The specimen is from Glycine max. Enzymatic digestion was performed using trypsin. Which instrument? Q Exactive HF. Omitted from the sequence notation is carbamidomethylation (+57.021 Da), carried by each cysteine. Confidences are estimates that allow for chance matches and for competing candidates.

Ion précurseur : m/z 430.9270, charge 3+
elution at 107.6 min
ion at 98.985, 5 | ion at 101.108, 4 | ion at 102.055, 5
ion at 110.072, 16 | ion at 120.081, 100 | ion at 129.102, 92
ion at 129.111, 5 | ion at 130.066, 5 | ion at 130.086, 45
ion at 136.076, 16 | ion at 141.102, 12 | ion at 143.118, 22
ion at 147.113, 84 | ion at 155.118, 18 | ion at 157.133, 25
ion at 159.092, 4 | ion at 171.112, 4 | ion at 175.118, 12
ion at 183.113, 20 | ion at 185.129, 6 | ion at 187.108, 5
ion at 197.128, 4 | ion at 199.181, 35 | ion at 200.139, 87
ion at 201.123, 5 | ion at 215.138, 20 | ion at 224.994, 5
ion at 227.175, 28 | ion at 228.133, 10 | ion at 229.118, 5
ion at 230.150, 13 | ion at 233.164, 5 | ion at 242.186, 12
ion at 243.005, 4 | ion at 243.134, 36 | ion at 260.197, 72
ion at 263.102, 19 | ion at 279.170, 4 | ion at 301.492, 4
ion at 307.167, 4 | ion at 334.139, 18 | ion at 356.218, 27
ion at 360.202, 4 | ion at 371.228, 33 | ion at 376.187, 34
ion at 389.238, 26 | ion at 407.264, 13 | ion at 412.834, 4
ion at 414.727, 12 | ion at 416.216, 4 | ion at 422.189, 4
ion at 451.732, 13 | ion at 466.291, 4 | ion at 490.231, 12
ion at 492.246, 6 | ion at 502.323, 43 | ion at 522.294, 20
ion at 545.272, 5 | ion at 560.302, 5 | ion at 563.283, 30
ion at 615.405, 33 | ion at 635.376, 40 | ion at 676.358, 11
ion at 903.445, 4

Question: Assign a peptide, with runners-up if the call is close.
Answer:
  TKFDALLIELK (prob. 0.99)

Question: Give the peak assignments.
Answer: y1 = 147.11 | y2 = 260.20 | y3 = 389.24 | y4 = 502.32 | y5 = 615.41 | b2 = 230.15 | b4 = 492.25 | b5 = 563.28 | y1-H2O = 129.10 | y1-NH3 = 130.09 | y2-H2O = 242.19 | y3-H2O = 371.23 | b5-H2O = 545.27 | internal FDA = 334.14 | internal LIE = 356.22 | K immonium = 101.11 | E immonium = 102.06 | F immonium = 120.08

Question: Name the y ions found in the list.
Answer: y1, y2, y3, y4 and y5.

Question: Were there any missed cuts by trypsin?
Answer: Yes; the enzyme missed 1, after K2.

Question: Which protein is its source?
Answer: ATP synthase subunit d, mitochondrial (LOC100500032, C6SZJ2), residues 101 to 111.

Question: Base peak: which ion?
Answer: Peak m/z 120.081 -> F immonium: the immonium ion of phenylalanine.